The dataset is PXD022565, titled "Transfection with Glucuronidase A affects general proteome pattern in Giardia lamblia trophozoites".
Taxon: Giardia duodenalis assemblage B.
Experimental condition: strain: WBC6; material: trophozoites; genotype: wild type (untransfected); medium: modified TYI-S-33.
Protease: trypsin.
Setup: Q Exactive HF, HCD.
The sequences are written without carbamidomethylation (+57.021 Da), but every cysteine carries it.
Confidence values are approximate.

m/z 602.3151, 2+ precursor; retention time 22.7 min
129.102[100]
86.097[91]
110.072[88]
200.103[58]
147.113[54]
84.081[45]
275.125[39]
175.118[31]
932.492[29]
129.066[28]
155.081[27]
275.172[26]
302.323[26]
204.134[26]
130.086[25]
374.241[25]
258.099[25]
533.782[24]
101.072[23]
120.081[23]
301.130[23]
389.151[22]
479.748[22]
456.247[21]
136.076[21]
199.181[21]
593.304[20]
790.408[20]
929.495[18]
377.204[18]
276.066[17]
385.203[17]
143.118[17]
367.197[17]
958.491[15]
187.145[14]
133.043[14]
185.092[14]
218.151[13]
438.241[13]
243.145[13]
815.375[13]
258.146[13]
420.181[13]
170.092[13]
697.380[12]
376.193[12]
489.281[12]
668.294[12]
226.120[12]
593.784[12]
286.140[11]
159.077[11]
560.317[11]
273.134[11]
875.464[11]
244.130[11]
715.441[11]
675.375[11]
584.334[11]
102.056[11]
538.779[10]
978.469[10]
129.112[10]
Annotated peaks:
ion	m/z
y1	147.113
y2	204.134
y3	275.172
y4	374.241
y7	715.441
y8	875.464
y8 2+	438.241
y9	932.492
b2	129.066
b3	200.103
y1-H2O	129.102
y1-NH3	130.086
y3-NH3	258.146
a2	101.072
prec-NH3 2+	593.304
int(CEV)	389.151
imm(K-NH3)	84.081
imm(L/I)	86.097
imm(E)	102.056
imm(C(cam))	133.043
Interpretation: AGAAGCEVIVAGK at M+1 [good]; or HHYYLLTEK [speculative]
Mods: only the fixed ones | Explained intensity: 45% | Bond coverage: 9 of 12 | Measured neutral mass: 1202.616 Da (M+1 peak) | Stretches of unproven order: A1-G2, E7-I9